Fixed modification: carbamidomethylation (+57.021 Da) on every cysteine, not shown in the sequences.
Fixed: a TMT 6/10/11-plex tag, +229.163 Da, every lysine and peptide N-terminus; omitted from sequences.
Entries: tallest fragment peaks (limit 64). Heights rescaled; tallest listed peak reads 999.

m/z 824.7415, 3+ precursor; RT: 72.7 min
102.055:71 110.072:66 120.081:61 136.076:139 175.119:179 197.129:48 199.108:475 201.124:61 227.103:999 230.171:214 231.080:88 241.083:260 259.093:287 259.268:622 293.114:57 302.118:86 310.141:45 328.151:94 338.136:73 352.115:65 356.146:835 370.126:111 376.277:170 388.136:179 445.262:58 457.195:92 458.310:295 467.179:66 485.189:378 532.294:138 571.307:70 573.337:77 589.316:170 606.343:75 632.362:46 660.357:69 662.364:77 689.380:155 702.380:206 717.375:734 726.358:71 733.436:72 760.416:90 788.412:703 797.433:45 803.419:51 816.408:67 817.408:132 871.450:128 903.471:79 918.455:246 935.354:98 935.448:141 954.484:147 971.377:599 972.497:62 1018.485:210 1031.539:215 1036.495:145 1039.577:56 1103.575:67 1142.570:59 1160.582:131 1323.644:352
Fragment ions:
175.119 y1 +R
458.310 y4 +ALV
573.337 y5 +D
702.380 y6 +E
817.408 y7 +D
918.455 y8 +T
1031.539 y9 +L
1160.582 y10 +E
1323.644 y11 +Y
445.262 b3 +AGS
532.294 b4 +S
589.316 b5 +G
717.375 b6 +Q
788.412 b7 +A
935.448 b8 +M[Oxidation]
1036.495 b9 +T
1142.570 y10-H2O
571.307 b5-H2O
871.450 b8-CH4SO
972.497 b9-CH4SO
1018.485 b9-H2O
689.380 a6
760.416 a7
102.055 immonium E
136.076 immonium Y
230.171 cleaved tag
Possible peptides:
#1 AGSSGQAM[Oxidation]TIYELTDEDALVR: 99%
Calculated monoisotopic mass: 2471.2053 Da
Precursor error: -1.1 ppm
Share of listed intensity explained: 43%
Bond coverage: 16 of 20
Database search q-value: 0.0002
Protein: DEAD-box ATP-dependent RNA helicase CshB (cshB, P54475)
Neutral mass: 2471.203 Da
Order taken from the database: A1-S3, A18-V20

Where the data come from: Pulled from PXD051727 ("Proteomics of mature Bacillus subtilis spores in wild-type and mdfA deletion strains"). The analysed material came from Bacillus subtilis PY79. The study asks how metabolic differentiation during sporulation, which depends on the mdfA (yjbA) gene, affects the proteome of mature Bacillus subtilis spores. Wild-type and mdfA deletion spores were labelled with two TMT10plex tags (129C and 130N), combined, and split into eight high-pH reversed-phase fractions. Experimental condition: strain: PY79; material: mature spores; extract: high pH reversed-phase peptide fraction; fraction: 1. Proteins were proteolysed with trypsin. Instrument used: Orbitrap Fusion.